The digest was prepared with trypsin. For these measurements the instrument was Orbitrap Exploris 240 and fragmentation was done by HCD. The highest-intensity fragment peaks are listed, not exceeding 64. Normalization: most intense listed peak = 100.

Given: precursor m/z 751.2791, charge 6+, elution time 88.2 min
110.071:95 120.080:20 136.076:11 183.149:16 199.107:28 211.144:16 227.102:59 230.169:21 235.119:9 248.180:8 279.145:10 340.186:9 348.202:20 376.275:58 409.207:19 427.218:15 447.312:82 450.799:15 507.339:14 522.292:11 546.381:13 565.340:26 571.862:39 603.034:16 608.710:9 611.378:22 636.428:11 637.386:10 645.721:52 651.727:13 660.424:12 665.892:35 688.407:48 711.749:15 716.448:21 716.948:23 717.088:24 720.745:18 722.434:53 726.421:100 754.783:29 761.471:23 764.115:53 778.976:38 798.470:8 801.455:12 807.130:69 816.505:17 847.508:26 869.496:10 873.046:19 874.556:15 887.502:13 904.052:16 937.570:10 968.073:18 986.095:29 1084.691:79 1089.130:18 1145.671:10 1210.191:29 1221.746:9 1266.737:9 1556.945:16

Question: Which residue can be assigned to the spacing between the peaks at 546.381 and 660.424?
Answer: For a gap of 114.043, the match is asparagine (N), with residue mass 114.043.

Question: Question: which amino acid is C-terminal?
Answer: Lysine, K.

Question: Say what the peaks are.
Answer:
- 376.275: y1
- 447.312: y2
- 546.381: y3
- 660.424: y4
- 761.471: y5
- 874.556: y6
- 1084.691: y8
- 1221.746: y9
- 611.378: y9++
- 716.448: y11++
- 816.505: y13++
- 873.046: y14++
- 937.570: y15++
- 986.095: y16++
- 450.799: b4++
- 507.339: b5++
- 571.862: b6++
- 637.386: b7++
- 665.892: b8++
- 722.434: b9++
- 1556.945: b10
- 778.976: b10++
- 847.508: b11++
- 565.340: b11+++
- 904.052: b12++
- 603.034: b12+++
- 968.073: b13++
- 645.721: b13+++
- 688.407: b14+++
- 1089.130: b15++
- 726.421: b15+++
- 1145.671: b16++
- 764.115: b16+++
- 1210.191: b17++
- 807.130: b17+++
- 1266.737: b18++
- 183.149: internal-IP-CO
- 199.107: internal-PE-CO
- 211.144: internal-IP
- 227.102: internal-PE
- 235.119: internal-HP
- 340.186: internal-EIP
- 348.202: internal-PIH
- 427.218: internal-PEIS
- 110.071: imm. H
- 230.169: cleaved tag
- 716.948: y11++ M+1

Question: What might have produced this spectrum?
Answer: {"[TMT6plex]-K[TMT6plex]IAELEMGLLHLQQNIEIPEISLPIHPIITNVAK[TMT6plex]": "99%"}

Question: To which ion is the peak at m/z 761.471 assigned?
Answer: The identity of the m/z 761.471 peak is y5: the last 5 residues (TNVAK), charge 1+.

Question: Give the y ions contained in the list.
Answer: y1, y2, y3, y4, y5, y6, y8, y9, y11, y13, y14, y15 and y16.

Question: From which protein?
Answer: Cytoplasmic dynein 1 heavy chain 1 (Dync1h1, Q9JHU4), residues 183 to 216.

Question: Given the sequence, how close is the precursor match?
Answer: The computed m/z is 751.2793; the error is therefore -0.2 ppm.